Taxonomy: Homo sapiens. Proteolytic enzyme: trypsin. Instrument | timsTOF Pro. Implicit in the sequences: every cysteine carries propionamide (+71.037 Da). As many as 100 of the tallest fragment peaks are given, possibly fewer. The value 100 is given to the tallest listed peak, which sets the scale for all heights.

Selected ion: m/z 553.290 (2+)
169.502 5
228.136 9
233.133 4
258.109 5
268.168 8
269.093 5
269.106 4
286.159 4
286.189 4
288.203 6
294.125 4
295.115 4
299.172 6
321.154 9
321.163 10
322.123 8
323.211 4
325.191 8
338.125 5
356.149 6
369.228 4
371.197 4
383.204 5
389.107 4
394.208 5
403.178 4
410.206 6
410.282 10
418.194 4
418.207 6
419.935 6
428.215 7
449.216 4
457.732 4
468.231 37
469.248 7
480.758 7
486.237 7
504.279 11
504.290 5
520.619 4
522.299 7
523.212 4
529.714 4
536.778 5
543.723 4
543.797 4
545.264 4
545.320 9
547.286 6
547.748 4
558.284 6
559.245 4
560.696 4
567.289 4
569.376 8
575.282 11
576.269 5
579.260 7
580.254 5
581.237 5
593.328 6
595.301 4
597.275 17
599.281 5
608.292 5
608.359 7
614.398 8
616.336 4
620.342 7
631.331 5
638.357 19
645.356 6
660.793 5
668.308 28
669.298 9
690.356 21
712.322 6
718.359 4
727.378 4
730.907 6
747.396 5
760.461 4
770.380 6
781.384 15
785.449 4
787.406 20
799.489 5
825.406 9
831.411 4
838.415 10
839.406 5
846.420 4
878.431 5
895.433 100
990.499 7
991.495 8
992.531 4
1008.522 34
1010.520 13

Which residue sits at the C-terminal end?
Lysine, i.e. K.

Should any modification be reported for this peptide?
Modifications to report: none.

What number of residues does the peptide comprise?
10 residues.

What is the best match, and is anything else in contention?
PIGGLAEFCK
How sure: 99%

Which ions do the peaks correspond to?
228.136 int. IGG | 268.168 b3 | 299.172 int. GGLA | 321.163 y2 | 325.191 b4 | 371.197 int. GLAE | 468.231 y3 | 579.260 y4-H2O | 580.254 y4-NH3 | 597.275 y4 | 620.342 b7-H2O | 638.357 b7 | 668.308 y5 | 781.384 y6 | 838.415 y7 | 878.431 y8-NH3 | 895.433 y8 | 990.499 y9-H2O | 991.495 y9-NH3 | 1008.522 y9

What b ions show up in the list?
b3, b4 and b7.

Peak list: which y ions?
y2, y3, y4, y5, y6, y7, y8 and y9.

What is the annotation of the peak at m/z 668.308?
At m/z 668.308: y5, corresponding to the last 5 residues (AEFCK), charge 1+.

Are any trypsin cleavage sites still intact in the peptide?
Zero.